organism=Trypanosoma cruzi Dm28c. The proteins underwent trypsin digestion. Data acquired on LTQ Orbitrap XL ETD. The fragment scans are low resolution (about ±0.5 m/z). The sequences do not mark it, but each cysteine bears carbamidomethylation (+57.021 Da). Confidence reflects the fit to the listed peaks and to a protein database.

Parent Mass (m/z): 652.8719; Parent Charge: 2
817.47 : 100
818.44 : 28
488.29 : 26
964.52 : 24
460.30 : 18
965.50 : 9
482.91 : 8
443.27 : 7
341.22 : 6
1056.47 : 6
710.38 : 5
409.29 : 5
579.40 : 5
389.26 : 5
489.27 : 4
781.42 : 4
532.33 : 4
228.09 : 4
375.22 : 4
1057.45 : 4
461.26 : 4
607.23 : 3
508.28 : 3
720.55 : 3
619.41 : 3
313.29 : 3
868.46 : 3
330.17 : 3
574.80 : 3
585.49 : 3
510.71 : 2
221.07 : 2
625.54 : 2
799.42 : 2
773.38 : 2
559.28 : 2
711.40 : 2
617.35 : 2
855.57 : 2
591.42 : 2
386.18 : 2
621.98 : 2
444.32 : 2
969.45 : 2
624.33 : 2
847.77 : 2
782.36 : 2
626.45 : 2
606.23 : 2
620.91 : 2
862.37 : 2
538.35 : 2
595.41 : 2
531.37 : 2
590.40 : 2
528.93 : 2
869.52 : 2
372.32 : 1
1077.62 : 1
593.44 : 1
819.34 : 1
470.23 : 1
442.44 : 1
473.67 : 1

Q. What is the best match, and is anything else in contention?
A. GVALFPTSPFIR (prob. 99%)

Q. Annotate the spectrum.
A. 532.33 y4, 619.41 y5 +S, 720.55 y6 +T, 817.47 y7 +P, 409.29 y7^2+, 964.52 y8 +F, 482.91 y8^2+, 574.80 y10^2+ +AL, 228.09 b3 +GVA, 341.22 b4 +L, 488.29 b5 +F, 585.49 b6 +P, 773.38 b8 +TS, 799.42 y7-18, 313.29 a4, 460.30 a5, 489.27 b5 iso1, 818.44 y7 iso1, 965.50 y8 iso1

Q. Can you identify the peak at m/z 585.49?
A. Assignment for m/z 585.49: b6, i.e. the first 6 residues (GVALFP), charge 1+.